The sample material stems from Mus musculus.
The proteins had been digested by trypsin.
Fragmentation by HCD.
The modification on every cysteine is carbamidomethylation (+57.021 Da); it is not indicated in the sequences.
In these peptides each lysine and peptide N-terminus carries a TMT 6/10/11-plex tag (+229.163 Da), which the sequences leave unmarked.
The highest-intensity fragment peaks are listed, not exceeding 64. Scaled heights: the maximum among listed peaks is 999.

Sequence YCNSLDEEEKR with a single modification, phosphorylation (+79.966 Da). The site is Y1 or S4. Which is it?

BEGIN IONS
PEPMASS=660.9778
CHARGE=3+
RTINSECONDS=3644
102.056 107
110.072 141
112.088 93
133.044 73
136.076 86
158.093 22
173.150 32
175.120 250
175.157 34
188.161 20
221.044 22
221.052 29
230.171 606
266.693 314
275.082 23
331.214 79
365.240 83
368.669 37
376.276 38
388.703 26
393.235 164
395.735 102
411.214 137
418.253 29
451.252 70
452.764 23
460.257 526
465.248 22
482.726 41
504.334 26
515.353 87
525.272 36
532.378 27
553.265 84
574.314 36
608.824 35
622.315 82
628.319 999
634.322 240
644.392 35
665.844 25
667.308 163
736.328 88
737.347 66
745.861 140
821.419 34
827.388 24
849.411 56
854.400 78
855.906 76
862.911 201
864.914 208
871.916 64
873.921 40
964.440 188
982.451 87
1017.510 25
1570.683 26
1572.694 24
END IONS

With the modification on S4 there is a fit to b1 at 393.235, b2 at 553.265 and b3 at 667.308; with it on Y1 there is not. The modification sits at S4, so the peptide is YCNS[Phospho]LDEEEKR.

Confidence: near certain, 99%
Annotated peaks: 628.319 precursor-H3PO4+++, 230.171 intact tag, 460.257 y5++, 266.693 y2++, 175.120 y1, 964.440 b6-H3PO4, 393.235 b1, 667.308 b3, 745.861 y10-H3PO4++, 102.056 imm. E, 395.735 y4++, 112.088 imm. R-NH3, 736.328 b4-H3PO4, 515.353 y2-NH3, 136.076 imm. Y, 553.265 b2, 365.240 a1, 331.214 y3++, 133.044 imm. C(cam), 451.252 y5-H2O++, 849.411 b5-H3PO4, 574.314 y7++, 525.272 a2, 644.392 y3-NH3, 608.824 y8-H3PO4++, 532.378 y2, 1570.683 y10-H2O, 665.844 y9-H3PO4++, 1017.510 y6-NH3, 275.082 CN internal, 158.093 y1-NH3